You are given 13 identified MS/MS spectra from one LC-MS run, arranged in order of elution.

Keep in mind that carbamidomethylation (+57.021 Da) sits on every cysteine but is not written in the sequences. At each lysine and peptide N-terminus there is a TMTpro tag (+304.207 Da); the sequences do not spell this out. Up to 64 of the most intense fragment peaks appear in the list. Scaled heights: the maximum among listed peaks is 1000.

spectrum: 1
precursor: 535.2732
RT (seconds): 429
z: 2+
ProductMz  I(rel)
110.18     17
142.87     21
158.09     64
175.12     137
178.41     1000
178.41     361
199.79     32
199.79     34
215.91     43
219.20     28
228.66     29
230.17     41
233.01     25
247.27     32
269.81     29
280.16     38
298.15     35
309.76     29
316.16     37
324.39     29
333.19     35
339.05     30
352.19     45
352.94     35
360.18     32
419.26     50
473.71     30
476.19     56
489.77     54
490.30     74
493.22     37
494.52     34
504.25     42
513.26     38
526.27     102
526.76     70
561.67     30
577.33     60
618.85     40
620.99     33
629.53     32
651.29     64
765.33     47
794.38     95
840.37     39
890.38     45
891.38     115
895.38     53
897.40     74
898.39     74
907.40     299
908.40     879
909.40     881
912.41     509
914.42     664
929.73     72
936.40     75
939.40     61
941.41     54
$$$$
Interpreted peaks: 175.12 y1, 526.27 p-H2O²⁺, 794.38 b5, 490.30 b2, 526.76 p-NH3²⁺, 158.09 y1-NH3, 651.29 y6, 577.33 b3, 476.19 y4-NH3, 419.26 b1, 493.22 y4, 316.16 y3-NH3, 333.19 y3
Best match: NASCGTR
Chance of being right: 0.90
Runners-up: n/a
Molecular formula: C35[13C]7H73N13[15N]2O15S | Bond coverage: 6 of 6 | Taxon: Homo sapiens

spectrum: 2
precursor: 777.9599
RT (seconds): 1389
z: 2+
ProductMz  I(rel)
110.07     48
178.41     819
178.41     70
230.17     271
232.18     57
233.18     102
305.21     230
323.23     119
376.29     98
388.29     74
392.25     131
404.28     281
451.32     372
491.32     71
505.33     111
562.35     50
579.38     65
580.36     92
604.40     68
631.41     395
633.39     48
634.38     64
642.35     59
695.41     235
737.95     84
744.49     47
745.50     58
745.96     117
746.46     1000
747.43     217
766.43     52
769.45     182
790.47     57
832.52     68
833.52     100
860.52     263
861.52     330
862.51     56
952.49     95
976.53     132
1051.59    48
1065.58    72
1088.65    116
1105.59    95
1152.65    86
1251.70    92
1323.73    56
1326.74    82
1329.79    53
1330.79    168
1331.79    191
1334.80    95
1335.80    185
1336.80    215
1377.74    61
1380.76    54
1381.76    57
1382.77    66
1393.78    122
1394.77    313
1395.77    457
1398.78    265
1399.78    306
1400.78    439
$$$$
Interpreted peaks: 631.41 y3-CH4SO, 451.32 y1, 404.28 b1, 860.52 b5, 695.41 y3, 305.21 whole tag, 747.43 b4, 769.45 p-NH3²⁺, 745.96 p-CH4SO²⁺, 505.33 b2, 376.29 a1, 832.52 a5, 633.39 b3, 744.49 y4-CH4SO
Best match: VTQNLPM[+15.9949]K
Chance of being right: 0.98
Runners-up: n/a
Molecular formula: C56[13C]14H121N13[15N]4O19S | Bond coverage: 6 of 7 | Taxon: Homo sapiens

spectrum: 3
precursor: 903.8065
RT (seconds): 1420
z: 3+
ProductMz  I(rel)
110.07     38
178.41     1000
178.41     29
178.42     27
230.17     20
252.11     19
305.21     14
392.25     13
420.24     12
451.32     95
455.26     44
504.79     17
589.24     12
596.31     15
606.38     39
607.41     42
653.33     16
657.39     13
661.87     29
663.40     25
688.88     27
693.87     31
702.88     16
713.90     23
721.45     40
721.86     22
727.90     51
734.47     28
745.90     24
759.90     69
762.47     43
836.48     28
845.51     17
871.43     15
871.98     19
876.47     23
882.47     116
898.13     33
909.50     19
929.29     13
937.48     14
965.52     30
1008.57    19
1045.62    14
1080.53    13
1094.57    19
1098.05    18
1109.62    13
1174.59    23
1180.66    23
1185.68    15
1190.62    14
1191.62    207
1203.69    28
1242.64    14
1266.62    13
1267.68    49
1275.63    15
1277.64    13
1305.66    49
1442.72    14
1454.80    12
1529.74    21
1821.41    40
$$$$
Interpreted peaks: 1191.62 y8, 882.47 p-CH4SO³⁺, 451.32 y1, 759.90 b12²⁺, 1305.66 y9, 1267.68 b10, 762.47 b5, 607.41 y3, 721.45 y4, 606.38 b3, 110.07 imm(H), 898.13 p-NH3³⁺, 693.87 b11-H2O²⁺, 965.52 y6, 836.48 y5, 1203.69 b10-CH4SO, 734.47 a5, 663.40 b4, 1180.66 b9, 1174.59 y8-NH3, 721.86 y10²⁺, 1529.74 y11, 1094.57 y7, 1008.57 b7, 909.50 b6, 845.51 b6-CH4SO, 653.33 y9²⁺, 702.88 b11²⁺, 596.31 y8²⁺, 1045.62 b8-CH4SO, 305.21 whole tag, 937.48 b15²⁺, 1442.72 y10, 1109.62 b8, 392.25 b1, 1454.80 b12-CH4SO
Best match: STIGVM[+15.9949]VTASHNPEEDNGVK
Chance of being right: 0.99
Runners-up: n/a
Molecular formula: C102[13C]14H191N27[15N]4O40S | Bond coverage: 17 of 19 | Taxon: Homo sapiens

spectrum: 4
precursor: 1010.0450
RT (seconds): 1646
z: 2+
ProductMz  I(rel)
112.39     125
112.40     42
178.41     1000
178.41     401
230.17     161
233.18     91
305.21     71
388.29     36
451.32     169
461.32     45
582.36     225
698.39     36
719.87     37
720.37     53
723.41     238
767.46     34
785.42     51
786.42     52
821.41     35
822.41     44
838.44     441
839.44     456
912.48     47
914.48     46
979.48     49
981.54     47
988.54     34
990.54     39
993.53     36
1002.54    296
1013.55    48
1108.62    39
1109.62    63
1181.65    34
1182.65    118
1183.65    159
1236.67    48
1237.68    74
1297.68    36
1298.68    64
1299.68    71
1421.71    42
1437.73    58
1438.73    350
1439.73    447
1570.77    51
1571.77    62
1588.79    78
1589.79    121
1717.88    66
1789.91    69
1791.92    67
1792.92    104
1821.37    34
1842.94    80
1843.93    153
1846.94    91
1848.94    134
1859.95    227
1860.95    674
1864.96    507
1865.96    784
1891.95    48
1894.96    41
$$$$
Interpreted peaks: 839.44 b4 M+1, 838.44 b4, 723.41 b3, 582.36 y2, 451.32 y1, 305.21 whole tag, 1437.73 b10, 912.48 y5, 461.32 b1, 990.54 b6-H2O, 993.53 y6-H2O, 821.41 b4-NH3, 1181.65 y8
Best match: RFDDAVVQSDMK
Chance of being right: 0.90
Runners-up: n/a
Molecular formula: C75[13C]14H145N19[15N]4O27S | Bond coverage: 6 of 11 | Taxon: Homo sapiens

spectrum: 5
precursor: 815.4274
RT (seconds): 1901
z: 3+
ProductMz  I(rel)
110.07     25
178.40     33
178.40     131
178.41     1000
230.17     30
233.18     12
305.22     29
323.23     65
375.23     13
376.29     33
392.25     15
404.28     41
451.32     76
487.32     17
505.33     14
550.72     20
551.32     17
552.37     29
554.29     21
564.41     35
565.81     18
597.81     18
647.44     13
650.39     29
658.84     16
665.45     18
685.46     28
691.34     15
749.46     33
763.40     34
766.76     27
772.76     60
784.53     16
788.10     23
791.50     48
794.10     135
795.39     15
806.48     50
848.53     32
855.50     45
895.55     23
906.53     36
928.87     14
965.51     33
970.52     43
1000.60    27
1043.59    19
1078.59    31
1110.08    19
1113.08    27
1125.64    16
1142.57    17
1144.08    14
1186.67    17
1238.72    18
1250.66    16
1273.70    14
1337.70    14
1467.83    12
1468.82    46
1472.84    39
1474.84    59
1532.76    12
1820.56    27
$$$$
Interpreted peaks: 794.10 p-CH4SO³⁺, 451.32 y1, 791.50 y5-CH4SO, 855.50 y5, 970.52 y6, 404.28 b1, 906.53 y6-CH4SO, 564.41 y2, 749.46 b4, 376.29 a1, 848.53 b5, 650.39 b3, 305.22 whole tag, 685.46 b4-CH4SO, 1000.60 b7-CH4SO, 110.07 imm(H), 554.29 y7²⁺, 1043.59 y7-CH4SO, 597.81 y8²⁺, 565.81 y8-CH4SO²⁺, 551.32 b2, 1186.67 b9-CH4SO, 487.32 b2-CH4SO, 784.53 b5-CH4SO, 1250.66 b9, 795.39 b12²⁺, 1337.70 b10, 1273.70 b10-CH4SO, 647.44 y3-CH4SO, 1532.76 y12-CH4SO
Best match: VM[+15.9949]VVVTDGESHDGSM[+15.9949]LK
Chance of being right: 0.99
Runners-up: n/a
Molecular formula: C91[13C]14H176N22[15N]4O35S2 | Bond coverage: 11 of 16 | Taxon: Homo sapiens

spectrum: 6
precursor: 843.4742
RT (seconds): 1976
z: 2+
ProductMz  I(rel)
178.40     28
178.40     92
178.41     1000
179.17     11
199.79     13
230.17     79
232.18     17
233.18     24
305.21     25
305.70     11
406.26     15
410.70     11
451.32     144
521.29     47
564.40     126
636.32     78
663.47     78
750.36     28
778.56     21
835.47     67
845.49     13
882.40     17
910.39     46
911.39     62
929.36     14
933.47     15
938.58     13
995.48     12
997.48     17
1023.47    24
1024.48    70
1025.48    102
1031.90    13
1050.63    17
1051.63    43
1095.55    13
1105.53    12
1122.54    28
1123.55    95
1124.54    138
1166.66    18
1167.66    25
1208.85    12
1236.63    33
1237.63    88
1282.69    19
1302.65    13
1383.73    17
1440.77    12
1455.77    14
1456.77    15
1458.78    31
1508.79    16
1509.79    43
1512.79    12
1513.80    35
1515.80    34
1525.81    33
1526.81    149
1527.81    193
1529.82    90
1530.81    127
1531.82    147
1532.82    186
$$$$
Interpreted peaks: 451.32 y1, 564.40 y2, 663.47 y3, 636.32 b3, 521.29 b2, 910.39 b5, 750.36 b4, 1122.54 b7, 305.21 whole tag, 1023.47 b6, 882.40 a5, 1050.63 y6, 406.26 b1, 995.48 a6
Best match: TDDNCIVLK
Chance of being right: 0.99
Runners-up: n/a
Molecular formula: C60[13C]14H126N14[15N]4O23S | Bond coverage: 8 of 8 | Taxon: Homo sapiens

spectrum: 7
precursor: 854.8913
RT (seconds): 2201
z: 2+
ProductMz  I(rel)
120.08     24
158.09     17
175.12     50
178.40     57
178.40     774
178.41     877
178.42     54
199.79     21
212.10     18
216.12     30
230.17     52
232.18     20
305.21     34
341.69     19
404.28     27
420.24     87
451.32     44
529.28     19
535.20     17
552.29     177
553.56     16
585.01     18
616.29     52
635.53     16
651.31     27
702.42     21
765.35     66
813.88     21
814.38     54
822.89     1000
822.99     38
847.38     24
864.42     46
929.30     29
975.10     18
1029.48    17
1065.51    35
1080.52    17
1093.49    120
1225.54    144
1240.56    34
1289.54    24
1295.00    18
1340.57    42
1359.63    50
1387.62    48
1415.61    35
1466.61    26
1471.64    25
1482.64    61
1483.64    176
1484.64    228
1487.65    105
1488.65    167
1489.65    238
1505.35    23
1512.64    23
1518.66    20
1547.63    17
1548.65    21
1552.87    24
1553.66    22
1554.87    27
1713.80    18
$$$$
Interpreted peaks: 822.89 p-CH4SO²⁺, 552.29 y4-CH4SO, 1225.54 y10-CH4SO, 1093.49 b7, 420.24 b1, 765.35 b4, 616.29 y4, 1359.63 a9, 175.12 y1, 1387.62 b9, 864.42 b5, 1065.51 y9-CH4SO, 305.21 whole tag, 1240.56 b8, 651.31 b3, 1289.54 y10, 120.08 imm(F), 158.09 y1-NH3
Best match: DCANVNDFFM[+15.9949]R
Chance of being right: 0.90
Runners-up: n/a
Molecular formula: C66[13C]7H110N18[15N]2O23S2 | Bond coverage: 8 of 10 | Taxon: Homo sapiens

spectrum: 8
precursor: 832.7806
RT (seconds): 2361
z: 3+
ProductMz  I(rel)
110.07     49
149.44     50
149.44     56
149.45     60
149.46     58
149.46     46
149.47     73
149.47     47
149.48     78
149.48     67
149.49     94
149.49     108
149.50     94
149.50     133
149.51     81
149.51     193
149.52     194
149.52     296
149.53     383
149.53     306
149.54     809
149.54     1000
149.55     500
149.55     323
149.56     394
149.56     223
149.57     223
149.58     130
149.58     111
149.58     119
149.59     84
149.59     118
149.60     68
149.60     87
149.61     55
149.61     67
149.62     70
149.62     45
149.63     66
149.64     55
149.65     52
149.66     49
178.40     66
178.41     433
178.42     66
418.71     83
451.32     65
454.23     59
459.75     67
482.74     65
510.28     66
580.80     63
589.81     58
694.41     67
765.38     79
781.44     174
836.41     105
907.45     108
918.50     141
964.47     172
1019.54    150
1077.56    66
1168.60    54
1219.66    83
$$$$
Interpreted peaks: 781.44 y4, 964.47 b7, 1019.54 y6, 918.50 y5, 907.45 b6, 836.41 b5, 1219.66 y8, 765.38 b4, 459.75 y5²⁺, 694.41 y3, 1077.56 b8, 510.28 y6²⁺, 451.32 y1, 110.07 imm(H)
Best match: EEMAAAGLTVTVTHSNEK
Chance of being right: 0.90
Runners-up: n/a
Molecular formula: C94[13C]14H180N24[15N]4O36S | Bond coverage: 11 of 17 | Taxon: Homo sapiens

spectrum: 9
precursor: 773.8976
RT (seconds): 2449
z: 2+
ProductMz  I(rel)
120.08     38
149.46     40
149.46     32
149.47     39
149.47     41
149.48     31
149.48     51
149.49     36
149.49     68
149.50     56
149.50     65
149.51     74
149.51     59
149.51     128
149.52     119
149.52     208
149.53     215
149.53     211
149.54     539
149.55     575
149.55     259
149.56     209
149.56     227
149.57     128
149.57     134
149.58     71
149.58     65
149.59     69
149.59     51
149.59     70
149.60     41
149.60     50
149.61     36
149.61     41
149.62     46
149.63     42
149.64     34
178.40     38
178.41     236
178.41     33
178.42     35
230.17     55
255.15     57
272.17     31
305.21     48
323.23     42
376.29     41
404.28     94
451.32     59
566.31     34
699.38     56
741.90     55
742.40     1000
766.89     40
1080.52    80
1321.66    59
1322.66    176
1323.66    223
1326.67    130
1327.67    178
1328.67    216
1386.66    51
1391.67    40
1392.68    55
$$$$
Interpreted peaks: 404.28 b1, 255.15 y2-NH3, 741.90 p-CH4SO²⁺, 305.21 whole tag, 376.29 a1, 120.08 imm(F), 566.31 y4, 272.17 y2
Best match: VAEEM[+15.9949]TFFPR
Chance of being right: 0.90
Runners-up: n/a
Molecular formula: C64[13C]7H108N14[15N]2O20S | Bond coverage: 3 of 9 | Taxon: Homo sapiens

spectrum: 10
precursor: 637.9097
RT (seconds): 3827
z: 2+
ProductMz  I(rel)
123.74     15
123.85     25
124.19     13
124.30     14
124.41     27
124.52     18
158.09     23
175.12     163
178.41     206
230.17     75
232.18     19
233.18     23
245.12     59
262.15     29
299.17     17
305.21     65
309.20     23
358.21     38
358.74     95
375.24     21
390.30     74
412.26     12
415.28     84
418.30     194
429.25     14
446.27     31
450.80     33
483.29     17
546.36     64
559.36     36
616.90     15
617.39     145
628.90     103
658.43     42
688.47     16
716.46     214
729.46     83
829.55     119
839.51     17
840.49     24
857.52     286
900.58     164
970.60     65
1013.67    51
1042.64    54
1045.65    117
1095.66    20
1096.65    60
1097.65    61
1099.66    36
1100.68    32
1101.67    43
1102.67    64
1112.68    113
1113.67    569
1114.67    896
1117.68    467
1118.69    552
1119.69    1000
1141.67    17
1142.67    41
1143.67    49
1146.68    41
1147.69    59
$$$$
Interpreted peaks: 857.52 y8, 716.46 b4, 418.30 b1, 900.58 b6, 175.12 y1, 617.39 b3, 829.55 b5, 628.90 p-H2O²⁺, 729.46 y7, 390.30 a1, 305.21 whole tag, 546.36 b2, 245.12 y2-NH3, 1013.67 b7, 658.43 y6, 358.21 y3-NH3, 559.36 y5, 446.27 y4, 262.15 y2, 840.49 y8-NH3, 158.09 y1-NH3, 375.24 y3, 839.51 y8-H2O, 299.17 int(QAV), 688.47 a4, 429.25 y4-NH3, 412.26 int(QAVL)
Best match: IQAVLALSR
Chance of being right: 0.99
Runners-up: n/a
Molecular formula: C51[13C]7H104N14[15N]2O15 | Bond coverage: 8 of 8 | Taxon: Homo sapiens

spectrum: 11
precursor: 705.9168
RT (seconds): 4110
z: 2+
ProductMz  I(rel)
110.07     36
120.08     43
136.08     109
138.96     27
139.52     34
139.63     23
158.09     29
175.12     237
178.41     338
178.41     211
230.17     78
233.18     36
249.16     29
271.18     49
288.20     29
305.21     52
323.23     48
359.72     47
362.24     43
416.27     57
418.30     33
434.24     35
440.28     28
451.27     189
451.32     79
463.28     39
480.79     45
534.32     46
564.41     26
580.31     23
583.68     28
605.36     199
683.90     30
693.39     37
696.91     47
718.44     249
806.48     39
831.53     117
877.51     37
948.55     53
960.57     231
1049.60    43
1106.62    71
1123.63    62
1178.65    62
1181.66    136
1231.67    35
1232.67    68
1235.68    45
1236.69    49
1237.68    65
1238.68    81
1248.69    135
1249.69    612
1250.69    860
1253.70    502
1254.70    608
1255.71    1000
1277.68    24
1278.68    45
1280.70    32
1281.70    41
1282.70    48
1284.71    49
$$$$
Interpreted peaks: 718.44 b5, 175.12 y1, 960.57 b7, 605.36 b4, 451.27 y3, 831.53 b6, 136.08 imm(Y), 1123.63 b8, 948.55 y8, 305.21 whole tag, 271.18 y2-NH3, 696.91 p-H2O²⁺, 534.32 b3, 362.24 b1, 1049.60 y9, 806.48 y6, 463.28 b2, 877.51 y7, 693.39 y5, 434.24 y3-NH3, 288.20 y2, 158.09 y1-NH3, 580.31 y4
Best match: GTAAILEYLR
Chance of being right: 0.99
Runners-up: n/a
Molecular formula: C58[13C]7H108N14[15N]2O18 | Bond coverage: 9 of 9 | Taxon: Homo sapiens

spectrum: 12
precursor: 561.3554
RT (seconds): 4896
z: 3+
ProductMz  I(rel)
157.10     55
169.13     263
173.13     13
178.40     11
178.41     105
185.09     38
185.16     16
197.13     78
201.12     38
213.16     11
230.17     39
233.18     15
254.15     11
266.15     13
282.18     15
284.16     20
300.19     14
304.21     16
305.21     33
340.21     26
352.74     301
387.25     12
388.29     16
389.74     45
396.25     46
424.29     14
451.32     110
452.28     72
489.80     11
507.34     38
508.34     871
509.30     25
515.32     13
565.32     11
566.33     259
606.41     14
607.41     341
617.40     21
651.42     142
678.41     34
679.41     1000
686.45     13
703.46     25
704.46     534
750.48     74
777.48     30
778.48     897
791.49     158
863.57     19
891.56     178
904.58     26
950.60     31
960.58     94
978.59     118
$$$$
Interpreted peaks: 679.41 b4, 778.48 b5, 508.34 y2, 704.46 y4, 607.41 y3, 352.74 y4²⁺, 169.13 int(PV-CO), 566.33 b3, 891.56 b6, 791.49 y5, 651.42 a4, 978.59 b7, 451.32 y1, 960.58 b7-H2O, 197.13 int(PV), 750.48 a5, 452.28 b1, 157.10 int(VG), 396.25 y5²⁺, 185.09 int(SP), 201.12 int(LS), 305.21 whole tag, 950.60 a7, 904.58 y6, 509.30 b2, 284.16 int(SPV), 863.57 a6, 304.21 y3²⁺, 185.16 int(LV-CO), 282.18 int(VLS-H2O), 300.19 int(VLS), 424.29 a1, 173.13 int(LS-CO), 686.45 y4-H2O, 266.15 int(SPV-H2O), 387.25 y5-H2O²⁺, 254.15 int(PVG), 213.16 int(LV)
Best match: FGGLVLSPVGK
Chance of being right: 0.99
Runners-up: n/a
Molecular formula: C67[13C]14H134N14[15N]4O19 | Bond coverage: 10 of 10 | Taxon: Homo sapiens

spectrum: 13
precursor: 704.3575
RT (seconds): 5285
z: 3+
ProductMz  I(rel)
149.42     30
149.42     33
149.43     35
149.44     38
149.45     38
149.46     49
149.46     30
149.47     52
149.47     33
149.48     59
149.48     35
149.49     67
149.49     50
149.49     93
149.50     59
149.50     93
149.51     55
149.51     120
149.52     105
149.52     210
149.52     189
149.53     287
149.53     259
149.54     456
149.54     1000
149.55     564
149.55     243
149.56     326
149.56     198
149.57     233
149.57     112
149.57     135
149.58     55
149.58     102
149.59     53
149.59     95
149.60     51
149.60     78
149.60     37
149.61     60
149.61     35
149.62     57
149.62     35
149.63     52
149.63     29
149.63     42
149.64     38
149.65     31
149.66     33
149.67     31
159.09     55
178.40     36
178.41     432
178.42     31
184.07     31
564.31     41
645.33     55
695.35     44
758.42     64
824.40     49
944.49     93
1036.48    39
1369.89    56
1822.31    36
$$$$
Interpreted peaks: 944.49 y7, 758.42 y6, 159.09 imm(W), 645.33 y5, 824.40 b4, 695.35 b3, 564.31 b2, 1036.48 b6-H2O
Best match: VCMEETLWLQDNIR
Chance of being right: 0.90
Runners-up: n/a
Molecular formula: C85[13C]7H148N22[15N]2O28S2 | Bond coverage: 6 of 13 | Taxon: Homo sapiens

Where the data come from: The biological material was derived from Homo sapiens. Sample conditions: strain: HCT116; material: cell lysate; extract: soluble fraction after 48-58 °C heat gradient; multiplexed treatments: water control, O-acetyl-ADP-ribose, ADP-ribose, nicotinamide, NAD, AMP (1 mM each). Peptides were generated by digestion with trypsin. Acquisition details: instrument Orbitrap Fusion Lumos, fragmentation HCD.